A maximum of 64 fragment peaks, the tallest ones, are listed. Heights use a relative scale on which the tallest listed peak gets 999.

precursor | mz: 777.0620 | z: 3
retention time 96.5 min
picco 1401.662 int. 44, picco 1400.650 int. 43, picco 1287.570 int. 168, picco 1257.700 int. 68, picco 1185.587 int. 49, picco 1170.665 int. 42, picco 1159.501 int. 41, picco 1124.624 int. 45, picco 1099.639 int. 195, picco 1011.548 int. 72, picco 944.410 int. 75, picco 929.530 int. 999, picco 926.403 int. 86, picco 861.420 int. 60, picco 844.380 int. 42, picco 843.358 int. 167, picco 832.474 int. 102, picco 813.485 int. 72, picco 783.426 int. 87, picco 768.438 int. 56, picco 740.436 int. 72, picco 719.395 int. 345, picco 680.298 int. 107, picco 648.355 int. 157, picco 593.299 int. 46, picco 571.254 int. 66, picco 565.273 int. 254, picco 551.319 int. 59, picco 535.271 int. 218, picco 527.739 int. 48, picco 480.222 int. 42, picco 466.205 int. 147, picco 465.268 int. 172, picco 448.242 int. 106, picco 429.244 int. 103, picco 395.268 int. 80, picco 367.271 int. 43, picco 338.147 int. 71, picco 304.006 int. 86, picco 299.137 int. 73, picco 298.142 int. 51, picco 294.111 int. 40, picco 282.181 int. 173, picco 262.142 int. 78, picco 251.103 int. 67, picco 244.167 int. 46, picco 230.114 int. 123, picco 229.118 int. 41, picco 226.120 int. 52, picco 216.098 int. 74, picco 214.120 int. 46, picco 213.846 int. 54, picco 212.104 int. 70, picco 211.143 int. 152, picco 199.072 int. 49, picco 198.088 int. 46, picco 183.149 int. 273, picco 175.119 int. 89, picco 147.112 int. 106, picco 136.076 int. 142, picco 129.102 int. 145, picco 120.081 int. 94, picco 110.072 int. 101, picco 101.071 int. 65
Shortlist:
* AEHQVN(+0.98)YTQSAGLPIALSSVDK, 99%
Mods: deamidation on N6
Elemental formula: C101H161N27O36
Theoretical neutral mass: 2328.1598 Da
Bond coverage: 18 of 21
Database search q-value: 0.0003
Protein: NADH-quinone oxidoreductase subunit B (nuoB, A0AAI8QFS7)
Protein's organism: Helicobacter cinaedi
Order taken from the database: A1-H3, S19-V20
Ion assignments:
147.112,y1
262.142,y2
448.242,y4
535.271,y5
648.355,y6
719.395,y7
832.474,y8
929.530,y9
465.268,y9++
1099.639,y11
1170.665,y12
1257.700,y13
338.147,b3
466.205,b4
565.273,b5
680.298,b6
843.358,b7
944.410,b8
1159.501,b10
1287.570,b12
1400.650,b13
129.102,y1-H2O
926.403,b8-H2O
527.739,b9-H2O++
571.254,b10-H2O++
183.149,int(LP-CO)
198.088,int(QS-H2O)
211.143,int(LP)
212.104,int(TQ-H2O)
216.098,int(QS)
230.114,int(TQ)
282.181,int(PIA)
395.268,int(LPIA)
480.222,int(HQVN(+0.98))
101.071,imm. Q
110.072,imm. H
136.076,imm. Y
1401.662,b13 isotope

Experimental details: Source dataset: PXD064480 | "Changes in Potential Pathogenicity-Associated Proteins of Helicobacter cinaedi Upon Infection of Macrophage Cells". Sample origin: Helicobacter cinaedi CCUG 18818 = ATCC BAA-847. Sample conditions: strain: ATCC BAA-847. Proteolytic enzyme: trypsin. Instrument | Q Exactive HF.